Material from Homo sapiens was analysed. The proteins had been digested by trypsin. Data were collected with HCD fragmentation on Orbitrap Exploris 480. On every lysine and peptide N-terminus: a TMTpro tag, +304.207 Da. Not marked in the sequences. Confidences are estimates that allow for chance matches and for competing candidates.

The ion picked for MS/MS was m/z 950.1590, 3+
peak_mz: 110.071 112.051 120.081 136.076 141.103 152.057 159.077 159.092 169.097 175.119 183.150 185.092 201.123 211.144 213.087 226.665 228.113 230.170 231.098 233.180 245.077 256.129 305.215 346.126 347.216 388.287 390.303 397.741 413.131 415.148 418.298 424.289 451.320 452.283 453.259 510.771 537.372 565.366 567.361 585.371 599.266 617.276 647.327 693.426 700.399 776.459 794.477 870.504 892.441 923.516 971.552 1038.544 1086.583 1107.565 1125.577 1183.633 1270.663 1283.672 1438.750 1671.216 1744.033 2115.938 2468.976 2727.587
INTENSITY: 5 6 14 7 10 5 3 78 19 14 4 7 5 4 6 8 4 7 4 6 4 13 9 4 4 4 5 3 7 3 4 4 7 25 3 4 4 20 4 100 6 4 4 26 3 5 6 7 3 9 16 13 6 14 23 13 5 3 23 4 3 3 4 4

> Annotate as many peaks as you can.
  120.081 imm(F)
  141.103 int(PA-CO)
  159.077 int(AS)
  159.092 imm(W)
  169.097 int(PA)
  175.119 y1
  183.150 int(PL-CO)
  185.092 int(SP)
  201.123 int(TV)
  211.144 int(PL)
  213.087 int(PD)
  231.098 int(TE)
  245.077 int(ED)
  256.129 int(PAS)
  305.215 whole tag
  346.126 int(TED)
  424.289 a1
  452.283 b1
  537.372 a2
  565.366 b2
  567.361 y5-H2O
  585.371 y5
  599.266 int(PDTGLD)
  693.426 b3
  700.399 y6
  776.459 b4-H2O
  794.477 b4
  870.504 y8
  923.516 b5
  971.552 y9
  1038.544 b6
  1086.583 y10
  1107.565 b7-H2O
  1125.577 b7
  1183.633 y11
  1270.663 y12
  1438.750 y14

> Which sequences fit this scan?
{"FLQTEDSWVPASPDTGLDPLTVR": "99%"}

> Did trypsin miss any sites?
None.